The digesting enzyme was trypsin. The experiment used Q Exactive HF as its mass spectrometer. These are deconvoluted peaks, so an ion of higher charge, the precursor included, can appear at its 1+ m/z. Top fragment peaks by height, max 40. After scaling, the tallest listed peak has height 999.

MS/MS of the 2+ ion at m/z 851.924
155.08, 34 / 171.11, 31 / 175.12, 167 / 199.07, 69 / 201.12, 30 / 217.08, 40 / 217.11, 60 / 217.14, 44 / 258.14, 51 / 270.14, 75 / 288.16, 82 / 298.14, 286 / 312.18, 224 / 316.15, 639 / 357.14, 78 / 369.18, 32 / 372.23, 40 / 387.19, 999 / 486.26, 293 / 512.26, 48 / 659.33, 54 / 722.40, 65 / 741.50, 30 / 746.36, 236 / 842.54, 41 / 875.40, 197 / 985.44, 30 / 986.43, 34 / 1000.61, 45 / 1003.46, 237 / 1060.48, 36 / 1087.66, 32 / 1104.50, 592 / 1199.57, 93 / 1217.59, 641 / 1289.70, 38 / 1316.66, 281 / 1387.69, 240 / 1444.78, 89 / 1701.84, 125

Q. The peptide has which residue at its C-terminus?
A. The residue is arginine (R).

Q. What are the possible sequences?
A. [Acetyl]-SSVAVLTQESFAEHR, 99%

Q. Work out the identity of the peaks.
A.
b4	387.19
y10	1217.59
b3	316.15
y9	1104.50
b5	486.26
b3-18	298.14
y11	1316.66
y12	1387.69
y8	1003.46
y6	746.36
y2	312.18
y7	875.40
y1	175.12
a3	288.16
b2-18	199.07
y5	659.33
SVA internal	258.14
y4	512.26
b2	217.08
y8-17	986.43
b4-18	369.18
VA internal	171.11
y8-18	985.44

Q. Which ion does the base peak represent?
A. m/z 387.19 is b4: the first 4 residues (SSVA), charge 1+.

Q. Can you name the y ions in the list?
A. y1, y2, y4, y5, y6, y7, y8, y9, y10, y11 and y12.